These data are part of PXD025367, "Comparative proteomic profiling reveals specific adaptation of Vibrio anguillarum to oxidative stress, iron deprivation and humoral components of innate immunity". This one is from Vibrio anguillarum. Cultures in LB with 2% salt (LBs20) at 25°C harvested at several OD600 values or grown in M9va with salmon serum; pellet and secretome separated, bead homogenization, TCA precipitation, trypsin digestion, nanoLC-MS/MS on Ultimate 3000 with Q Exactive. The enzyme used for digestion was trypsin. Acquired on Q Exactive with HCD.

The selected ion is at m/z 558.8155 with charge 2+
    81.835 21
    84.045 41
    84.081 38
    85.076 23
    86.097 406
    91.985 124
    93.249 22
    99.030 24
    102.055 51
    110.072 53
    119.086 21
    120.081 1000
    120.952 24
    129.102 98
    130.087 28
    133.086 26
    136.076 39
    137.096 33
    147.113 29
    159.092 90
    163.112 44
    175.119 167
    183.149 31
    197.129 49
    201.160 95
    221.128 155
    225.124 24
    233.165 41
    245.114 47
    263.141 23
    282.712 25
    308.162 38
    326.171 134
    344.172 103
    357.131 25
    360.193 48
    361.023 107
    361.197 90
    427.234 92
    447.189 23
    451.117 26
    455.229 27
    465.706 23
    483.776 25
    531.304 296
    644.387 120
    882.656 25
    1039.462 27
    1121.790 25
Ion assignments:
y(1) +R	175.119
y(2) +W	361.197
y(4) +GL	531.304
y(5) +L	644.387
b(2) +(-17.03)-QL	225.124
b(3) +T	326.171
y(2)-NH3	344.172
b(3)-H2O	308.162
b(4)-H2O	455.229
a(1)	84.045
a(2)	197.129
Imm-L/I	86.097
Imm-F	120.081
Imm-W	159.092
Assignment: (-17.03)-QLTFLGLWR
Assignment confidence: 99%
Mods: cyclisation to pyroglutamate on the N-terminus
Theoretical neutral mass: 1115.6128 Da
Mass error: +3.3 ppm
Matched intensity: 62%
Backbone bonds with an ion: 6 of 8
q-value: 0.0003
Protein match: Insulinase family protein (EAY07_02495, A0AAW4AT92)
Protein positions: 720-728
Species: Vibrio anguillarum
Observed mass: 1115.616 Da
Order taken from the database: Q1-L2, G6-L7